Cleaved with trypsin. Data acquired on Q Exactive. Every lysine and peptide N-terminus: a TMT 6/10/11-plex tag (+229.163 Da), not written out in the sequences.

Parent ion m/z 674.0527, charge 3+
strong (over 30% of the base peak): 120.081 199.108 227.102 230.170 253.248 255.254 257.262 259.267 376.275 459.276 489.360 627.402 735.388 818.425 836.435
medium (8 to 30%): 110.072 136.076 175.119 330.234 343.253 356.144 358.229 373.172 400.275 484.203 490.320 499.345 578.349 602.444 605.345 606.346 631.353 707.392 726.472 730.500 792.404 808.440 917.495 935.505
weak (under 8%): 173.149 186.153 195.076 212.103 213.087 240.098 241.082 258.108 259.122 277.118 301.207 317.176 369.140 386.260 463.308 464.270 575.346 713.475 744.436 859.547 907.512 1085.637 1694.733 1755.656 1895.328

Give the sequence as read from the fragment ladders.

Given a precursor m/z of 674.0527 and a charge of 3+, the neutral mass equals 2019.136 Da.

The y-ion series, read from the C-terminus, with a start of 19.018 (water plus a proton):
y1 376.275: +357.257 = K(+229.16)
y2 489.360: +113.085 = L/I
y3 602.444: +113.084 = L/I
y4 730.500: +128.056 = Q
y5 859.547: +129.047 = E
y7 1085.637: +226.090 = a gap, perhaps E + P
From the final y ion to the full peptide (MH+): 934.51 = residues not identified by this step

From a start of one proton (1.007), the b ions read from the N-terminal end:
b1 358.229: +357.222 = Q with the terminal +229.16
b2 459.276: +101.047 = T
b3 606.346: +147.070 = F
b4 735.388: +129.042 = E
b5 836.435: +101.047 = T
b6 935.505: +99.070 = V

Result: QTFETV[gap 226.090]EQLLK, incomplete where a mass is shown. Each L may be isoleucine.

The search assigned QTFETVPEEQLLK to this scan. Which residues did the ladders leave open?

226.090: PE, 226.095 by calculation
Whole peptide: calculated 2019.129 Da, measured 2019.136.

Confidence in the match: confident, 99%
Fragment annotation:
Imm-F 120.081
int(PE-CO) 199.108
int(PE) 227.102
tag ion 230.170
int(EQ-H2O) 240.098
int(EQ) 258.108
int(FE) 277.118
a_1 330.234
int(PEE) 356.144
b_1 358.229
y_1 376.275
b_2 459.276
int(PEEQ) 484.203
y_2 489.360
a_3 578.349
y_3 602.444
b_3 606.346
a_4 707.392
y_4-NH3 713.475
y_4 730.500
b_4 735.388
a_5 808.440
b_5-H2O 818.425
b_5 836.435
y_5 859.547
a_6 907.512
b_6-H2O 917.495
b_6 935.505
y_7 1085.637